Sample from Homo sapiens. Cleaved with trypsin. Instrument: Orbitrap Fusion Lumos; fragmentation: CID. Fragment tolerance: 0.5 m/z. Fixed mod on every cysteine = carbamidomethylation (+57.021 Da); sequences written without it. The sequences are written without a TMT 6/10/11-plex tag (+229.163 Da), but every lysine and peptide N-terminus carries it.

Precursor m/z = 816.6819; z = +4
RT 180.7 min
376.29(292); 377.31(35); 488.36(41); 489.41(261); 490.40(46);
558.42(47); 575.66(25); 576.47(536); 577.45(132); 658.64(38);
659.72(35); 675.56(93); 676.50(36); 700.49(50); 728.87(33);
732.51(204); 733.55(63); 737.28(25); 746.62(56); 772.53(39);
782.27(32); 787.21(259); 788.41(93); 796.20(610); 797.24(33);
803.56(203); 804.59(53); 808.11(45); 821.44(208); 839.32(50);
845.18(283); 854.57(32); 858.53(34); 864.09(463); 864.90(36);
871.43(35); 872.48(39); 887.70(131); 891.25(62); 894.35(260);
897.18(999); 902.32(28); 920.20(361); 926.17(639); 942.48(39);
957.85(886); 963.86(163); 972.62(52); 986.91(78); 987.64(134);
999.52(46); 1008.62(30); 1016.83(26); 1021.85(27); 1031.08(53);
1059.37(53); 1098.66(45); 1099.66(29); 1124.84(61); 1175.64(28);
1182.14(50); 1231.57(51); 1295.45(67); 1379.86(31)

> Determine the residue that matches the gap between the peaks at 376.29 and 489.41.
With a residue mass of 113.08, leucine or isoleucine (L/I) matches the gap of 113.12.

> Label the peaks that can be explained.
376.29 (y1), 489.41 (y2), 576.47 (y3), 675.56 (y4), 732.51 (y5), 803.56 (y6), 1008.62 (b7), 796.20 (b13++), 894.35 (b15++), 821.44 (b21+++), 864.09 (b23+++), 897.18 (b24+++), 926.17 (b25+++), 963.86 (b26+++), 558.42 (y3-H2O), 787.21 (b13-H2O++), 377.31 (y1 M+1), 490.40 (y2 M+1), 577.45 (y3 M+1), 676.50 (y4 M+1), 733.55 (y5 M+1)

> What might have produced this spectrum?
* HGWVLGEHGDSSVPVWSGMNVAGVSLK, secure, 99%

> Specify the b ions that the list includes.
b7, b13, b15, b21, b23, b24, b25 and b26.

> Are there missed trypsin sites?
There are none.

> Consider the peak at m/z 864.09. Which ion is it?
Peak at m/z 864.09, assigned b23+++: the first 23 residues (HGWVLGEHGDSSVPVWSGMNVAG), charge 3+.